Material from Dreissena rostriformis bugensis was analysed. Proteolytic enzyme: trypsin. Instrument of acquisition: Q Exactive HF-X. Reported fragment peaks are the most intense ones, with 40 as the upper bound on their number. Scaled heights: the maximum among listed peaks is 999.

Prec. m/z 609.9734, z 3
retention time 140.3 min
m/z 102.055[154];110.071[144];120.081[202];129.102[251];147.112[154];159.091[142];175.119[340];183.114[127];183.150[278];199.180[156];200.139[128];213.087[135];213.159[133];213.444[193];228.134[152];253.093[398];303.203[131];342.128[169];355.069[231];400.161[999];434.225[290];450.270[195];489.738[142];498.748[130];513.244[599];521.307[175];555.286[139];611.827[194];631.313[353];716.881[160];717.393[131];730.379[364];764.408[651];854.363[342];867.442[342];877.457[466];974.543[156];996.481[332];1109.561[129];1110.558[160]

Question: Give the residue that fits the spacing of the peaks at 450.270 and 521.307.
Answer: Spacing 71.037 -> alanine (A), residue mass 71.037.

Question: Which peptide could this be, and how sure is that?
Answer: DHFIPDEPLGWAFGVK, probability 99%

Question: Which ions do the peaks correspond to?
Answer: 102.055 -> immonium E, 110.071 -> immonium H, 120.081 -> immonium F, 129.102 -> y1-H2O, 147.112 -> y1, 159.091 -> immonium W, 213.087 -> int PD, 253.093 -> b2, 303.203 -> y3, 342.128 -> int PDE, 400.161 -> b3, 450.270 -> y4, 513.244 -> b4, 521.307 -> y5, 764.408 -> y7, 854.363 -> b7, 974.543 -> y9
Probable second peptide in the scan: KFEVNTSAIQVLIEHVNNLDR (4+, m/z 610.58): 175.119 -> y1, 631.313 -> y5, 730.379 -> y6, 867.442 -> y7, 996.481 -> y8, 1109.561 -> y9